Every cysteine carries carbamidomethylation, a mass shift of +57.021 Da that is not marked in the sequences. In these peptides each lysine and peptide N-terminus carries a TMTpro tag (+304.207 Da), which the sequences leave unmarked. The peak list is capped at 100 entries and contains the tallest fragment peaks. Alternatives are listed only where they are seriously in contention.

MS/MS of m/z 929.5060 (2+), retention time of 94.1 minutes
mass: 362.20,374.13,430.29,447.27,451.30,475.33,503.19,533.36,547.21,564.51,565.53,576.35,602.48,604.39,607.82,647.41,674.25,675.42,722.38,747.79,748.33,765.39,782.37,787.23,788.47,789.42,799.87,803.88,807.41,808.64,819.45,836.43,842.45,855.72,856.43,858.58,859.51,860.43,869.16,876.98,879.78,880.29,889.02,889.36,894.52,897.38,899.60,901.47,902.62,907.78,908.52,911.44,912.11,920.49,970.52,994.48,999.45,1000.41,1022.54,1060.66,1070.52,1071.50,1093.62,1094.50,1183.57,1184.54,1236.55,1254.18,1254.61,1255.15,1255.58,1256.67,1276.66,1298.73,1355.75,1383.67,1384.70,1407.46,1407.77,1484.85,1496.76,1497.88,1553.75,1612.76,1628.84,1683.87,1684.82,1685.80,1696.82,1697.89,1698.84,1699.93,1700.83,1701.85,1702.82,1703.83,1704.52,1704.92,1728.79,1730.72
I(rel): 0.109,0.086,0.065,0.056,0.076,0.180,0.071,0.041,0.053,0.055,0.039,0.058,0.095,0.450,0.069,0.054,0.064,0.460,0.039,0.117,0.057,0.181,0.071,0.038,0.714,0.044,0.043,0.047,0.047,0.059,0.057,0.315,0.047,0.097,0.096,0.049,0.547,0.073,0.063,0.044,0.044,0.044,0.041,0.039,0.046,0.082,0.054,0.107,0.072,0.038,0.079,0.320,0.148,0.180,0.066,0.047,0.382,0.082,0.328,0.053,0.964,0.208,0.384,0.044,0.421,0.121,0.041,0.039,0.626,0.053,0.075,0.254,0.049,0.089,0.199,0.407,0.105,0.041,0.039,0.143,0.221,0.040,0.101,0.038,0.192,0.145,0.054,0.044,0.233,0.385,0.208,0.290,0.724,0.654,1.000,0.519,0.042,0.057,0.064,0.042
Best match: GLEAIAYAYVEQAR
Conf.: near certain
PTMs: only the fixed ones | Molecular formula: C78[13C]7H133N19[15N]2O25 | Calculated mass: 1856.9957 Da | Mass error: +0.9 ppm | Intensity explained: 54% | Protein's organism: Streptomyces formicae | Measured neutral mass: 1856.997 Da | Order taken from the database: none
Fragment ions:
- y3, 374.13
- y4, 503.19
- y5, 602.48
- y6, 765.39
- y7, 836.43
- y8, 999.45
- y9, 1070.52
- y10, 1183.57
- y11, 1254.61
- y12, 1383.67
- y13, 1496.76
- b1, 362.20
- b2, 475.33
- b3, 604.39
- b4, 675.42
- b5, 788.47
- b6, 859.51
- b7, 1022.54
- b8, 1093.62
- b9, 1256.67
- b10, 1355.75
- b11, 1484.85
- b12, 1612.76
- b13, 1683.87
- y6-NH3, 748.33
- y7-NH3, 819.45
- y11-H2O, 1236.55
- a2, 447.27
- a3, 576.35
- a4, 647.41
- precursor-H2O^2+, 920.49
- b5 M+1, 789.42
- b6 M+1, 860.43
- y8 M+1, 1000.41
- y9 M+1, 1071.50
- b8 M+1, 1094.50
- y10 M+1, 1184.54
- y12 M+1, 1384.70
- y13 M+1, 1497.88
- b13 M+1, 1684.82

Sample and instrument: organism=Streptomyces formicae. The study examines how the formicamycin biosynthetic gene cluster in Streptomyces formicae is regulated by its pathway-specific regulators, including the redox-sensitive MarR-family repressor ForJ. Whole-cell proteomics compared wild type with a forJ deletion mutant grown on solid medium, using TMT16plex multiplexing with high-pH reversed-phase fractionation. The sample: material: whole-cell biomass; medium: SFM agar; time: 5 days growth. Enzyme: trypsin. Fragment spectra were generated by CID and measured on Orbitrap Eclipse. The fragment scans are low resolution (about ±0.5 m/z).